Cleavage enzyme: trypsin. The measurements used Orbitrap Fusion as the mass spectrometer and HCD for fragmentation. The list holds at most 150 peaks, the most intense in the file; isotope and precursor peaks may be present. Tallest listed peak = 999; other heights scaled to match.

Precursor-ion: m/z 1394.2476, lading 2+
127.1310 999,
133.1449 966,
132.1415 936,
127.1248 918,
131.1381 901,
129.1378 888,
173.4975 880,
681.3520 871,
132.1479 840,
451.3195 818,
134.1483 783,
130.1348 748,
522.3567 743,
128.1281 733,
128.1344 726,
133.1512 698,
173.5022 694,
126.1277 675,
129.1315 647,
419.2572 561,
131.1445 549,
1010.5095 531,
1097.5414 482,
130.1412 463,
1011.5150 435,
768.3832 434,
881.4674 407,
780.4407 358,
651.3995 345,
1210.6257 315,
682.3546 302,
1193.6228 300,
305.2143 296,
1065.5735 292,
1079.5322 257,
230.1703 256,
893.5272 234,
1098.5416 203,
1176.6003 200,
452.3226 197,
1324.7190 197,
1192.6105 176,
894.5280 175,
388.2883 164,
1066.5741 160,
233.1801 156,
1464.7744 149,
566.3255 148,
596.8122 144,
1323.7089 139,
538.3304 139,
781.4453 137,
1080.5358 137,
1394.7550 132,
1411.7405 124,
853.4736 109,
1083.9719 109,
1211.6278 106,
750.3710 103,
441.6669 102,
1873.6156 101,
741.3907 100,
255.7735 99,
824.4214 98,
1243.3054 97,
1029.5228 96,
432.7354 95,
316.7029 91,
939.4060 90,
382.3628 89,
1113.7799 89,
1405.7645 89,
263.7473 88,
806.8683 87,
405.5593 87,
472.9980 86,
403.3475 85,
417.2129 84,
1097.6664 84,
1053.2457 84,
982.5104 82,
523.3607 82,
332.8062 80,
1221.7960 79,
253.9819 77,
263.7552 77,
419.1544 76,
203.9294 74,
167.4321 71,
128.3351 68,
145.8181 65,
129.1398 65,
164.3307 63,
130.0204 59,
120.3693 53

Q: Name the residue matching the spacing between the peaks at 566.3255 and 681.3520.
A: The gap equals 115.0265 and corresponds to aspartate (D), which has a residue mass of 115.0269.

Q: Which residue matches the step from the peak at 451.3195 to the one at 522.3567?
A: The spacing comes out at 71.0372. That corresponds to alanine (A), residue mass 71.0371.

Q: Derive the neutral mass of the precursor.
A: 2786.481 Da = 2 × (m/z − 1.00728).

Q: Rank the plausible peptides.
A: [TMTpro]-NFDSLESLISAIQGDIEEAK[TMTpro] [99%]

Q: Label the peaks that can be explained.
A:
451.3195,y1
522.3567,y2
651.3995,y3
780.4407,y4
893.5272,y5
1065.5735,y7
1193.6228,y8
1464.7744,y11
419.2572,b1
566.3255,b2
681.3520,b3
768.3832,b4
881.4674,b5
1010.5095,b6
1097.5414,b7
1210.6257,b8
1323.7089,b9
1176.6003,y8-NH3
750.3710,b4-H2O
1079.5322,b7-H2O
1192.6105,b8-H2O
538.3304,a2
853.4736,a5
982.5104,a6
305.2143,tag ion
126.1277,reporter
127.1248,reporter
127.1310,reporter
128.1281,reporter
128.1344,reporter
129.1315,reporter
129.1378,reporter
129.1398,reporter
130.1348,reporter
130.1412,reporter
131.1381,reporter
131.1445,reporter
132.1415,reporter
132.1479,reporter
133.1449,reporter
133.1512,reporter
134.1483,reporter
452.3226,y1 M+1
523.3607,y2 M+1
682.3546,b3 M+1
781.4453,y4 M+1
894.5280,y5 M+1
1011.5150,b6 M+1
1066.5741,y7 M+1
1080.5358,b7-H2O M+1
1098.5416,b7 M+1
1211.6278,b8 M+1
1324.7190,b9 M+1

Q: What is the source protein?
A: Riboflavin kinase (Rfk, F7FDV5), residues 183 to 202 (shared; other genes: 1).

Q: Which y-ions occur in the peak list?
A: y1, y2, y3, y4, y5, y7, y8 and y11.

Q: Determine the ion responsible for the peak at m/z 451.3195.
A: Assignment for m/z 451.3195: y1, i.e. the last residue (K), charge 1+.